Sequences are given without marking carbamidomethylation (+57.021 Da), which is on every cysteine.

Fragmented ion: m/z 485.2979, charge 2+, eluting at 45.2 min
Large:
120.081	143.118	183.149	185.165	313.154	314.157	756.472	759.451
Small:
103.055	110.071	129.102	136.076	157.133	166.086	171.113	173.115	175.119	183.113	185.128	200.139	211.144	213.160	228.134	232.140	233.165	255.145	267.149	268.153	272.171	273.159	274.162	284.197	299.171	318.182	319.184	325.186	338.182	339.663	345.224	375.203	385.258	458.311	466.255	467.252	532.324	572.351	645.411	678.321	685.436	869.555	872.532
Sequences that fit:
1. PINIFLPR (confidence 0.99)
Theoretical neutral mass: 968.5807 Da | Matched intensity: 45% | Observed mass: 968.581 Da
Interpreted peaks: 120.081 [imm(F)]; 183.149 [a2]; 759.451 [y6]; 532.324 [y4]; 211.144 [b2]; 325.186 [b3]; 872.532 [y7]; 175.119 [y1]; 228.134 [int. IN]; 645.411 [y5]; 272.171 [y2]; 255.145 [y2-17]; 200.139 [int. IN-28]; 385.258 [y3]; 375.203 [int. NIF]

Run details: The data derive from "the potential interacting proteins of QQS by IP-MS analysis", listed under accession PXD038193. The sample under study is from Arabidopsis thaliana. Protease used: trypsin. Fragment spectra were generated by HCD and measured on LTQ.